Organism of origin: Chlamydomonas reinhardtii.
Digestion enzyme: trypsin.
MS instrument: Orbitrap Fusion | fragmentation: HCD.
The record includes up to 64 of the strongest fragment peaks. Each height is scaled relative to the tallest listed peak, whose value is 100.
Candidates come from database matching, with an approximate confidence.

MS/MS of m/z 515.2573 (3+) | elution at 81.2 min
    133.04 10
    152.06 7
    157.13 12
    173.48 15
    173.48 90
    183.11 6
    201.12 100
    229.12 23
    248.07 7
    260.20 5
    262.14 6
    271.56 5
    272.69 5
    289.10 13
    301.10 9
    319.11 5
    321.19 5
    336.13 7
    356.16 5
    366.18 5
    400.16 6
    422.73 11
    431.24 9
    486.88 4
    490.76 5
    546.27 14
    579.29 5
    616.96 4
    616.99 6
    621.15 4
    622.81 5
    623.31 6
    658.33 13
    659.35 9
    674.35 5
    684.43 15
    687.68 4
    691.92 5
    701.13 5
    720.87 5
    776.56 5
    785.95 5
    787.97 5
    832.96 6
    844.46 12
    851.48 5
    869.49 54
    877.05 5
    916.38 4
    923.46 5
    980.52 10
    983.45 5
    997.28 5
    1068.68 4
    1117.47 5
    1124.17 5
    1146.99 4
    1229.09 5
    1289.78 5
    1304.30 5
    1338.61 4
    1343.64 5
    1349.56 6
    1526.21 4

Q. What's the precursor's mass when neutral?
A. 1542.750 Da; that is (m/z − 1.00728) times 3.

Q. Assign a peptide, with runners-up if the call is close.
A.
#1 DLASC(+57.02)QPLIDHFK, high, 99%

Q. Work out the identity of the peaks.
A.
ion	m/z
y3+	431.24
y4+	546.27
y5+	659.35
y7+	869.49
y9++	579.29
y10++	622.81
y11++	658.33
b2+	229.12
y7-H2O+	851.48
y8-NH3+	980.52
y8-NH3++	490.76
a2+	201.12
int. ASC(+57.02)-H2O	301.10
int. ASC(+57.02)	319.11
int. IDH	366.18
int. DHF	400.16
C(cam) immonium	133.04
y10++ iso1	623.31

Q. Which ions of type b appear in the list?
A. b2.

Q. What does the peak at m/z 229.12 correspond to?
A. That peak, m/z 229.12, is b2+: the first 2 residues (DL), charge 1+.